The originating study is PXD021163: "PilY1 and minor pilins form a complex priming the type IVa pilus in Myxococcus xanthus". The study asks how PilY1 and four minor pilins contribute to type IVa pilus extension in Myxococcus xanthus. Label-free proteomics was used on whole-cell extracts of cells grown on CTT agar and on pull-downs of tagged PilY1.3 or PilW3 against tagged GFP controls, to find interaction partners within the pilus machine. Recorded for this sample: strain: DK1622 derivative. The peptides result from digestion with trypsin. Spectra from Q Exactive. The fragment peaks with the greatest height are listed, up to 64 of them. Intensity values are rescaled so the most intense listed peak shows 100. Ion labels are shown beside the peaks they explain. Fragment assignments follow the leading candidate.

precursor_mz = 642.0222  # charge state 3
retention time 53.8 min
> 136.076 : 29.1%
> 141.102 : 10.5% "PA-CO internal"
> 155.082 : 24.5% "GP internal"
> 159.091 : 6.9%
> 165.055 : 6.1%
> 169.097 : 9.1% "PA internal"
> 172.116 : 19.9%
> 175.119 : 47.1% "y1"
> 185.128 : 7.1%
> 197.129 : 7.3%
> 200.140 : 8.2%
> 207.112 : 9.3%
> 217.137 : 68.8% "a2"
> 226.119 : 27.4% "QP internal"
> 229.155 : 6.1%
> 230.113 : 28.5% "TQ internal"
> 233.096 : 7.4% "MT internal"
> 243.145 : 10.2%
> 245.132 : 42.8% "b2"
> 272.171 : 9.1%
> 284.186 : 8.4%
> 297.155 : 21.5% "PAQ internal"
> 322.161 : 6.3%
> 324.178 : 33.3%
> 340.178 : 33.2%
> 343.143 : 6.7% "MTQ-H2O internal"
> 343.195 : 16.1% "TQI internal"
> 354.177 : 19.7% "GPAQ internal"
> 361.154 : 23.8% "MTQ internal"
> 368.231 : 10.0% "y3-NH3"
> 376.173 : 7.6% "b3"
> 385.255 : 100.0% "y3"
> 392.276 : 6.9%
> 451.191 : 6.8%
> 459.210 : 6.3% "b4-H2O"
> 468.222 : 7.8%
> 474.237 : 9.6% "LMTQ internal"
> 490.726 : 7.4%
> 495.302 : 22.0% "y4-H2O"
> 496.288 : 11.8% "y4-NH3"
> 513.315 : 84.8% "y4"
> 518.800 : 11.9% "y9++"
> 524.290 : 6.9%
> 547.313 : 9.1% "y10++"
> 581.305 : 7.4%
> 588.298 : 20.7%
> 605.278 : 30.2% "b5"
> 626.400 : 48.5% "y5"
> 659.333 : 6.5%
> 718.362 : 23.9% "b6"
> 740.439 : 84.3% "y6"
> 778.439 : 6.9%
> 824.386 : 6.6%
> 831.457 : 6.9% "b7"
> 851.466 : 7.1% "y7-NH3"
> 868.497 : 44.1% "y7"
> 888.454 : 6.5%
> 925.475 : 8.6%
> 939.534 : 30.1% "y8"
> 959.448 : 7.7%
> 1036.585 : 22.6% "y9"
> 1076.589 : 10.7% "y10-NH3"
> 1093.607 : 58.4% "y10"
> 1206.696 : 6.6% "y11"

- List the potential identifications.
  MLMTQIIGPAQNIQPIR
Estimated probability: 99%
Other candidates: -

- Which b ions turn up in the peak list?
  b2, b3, b5, b6 and b7.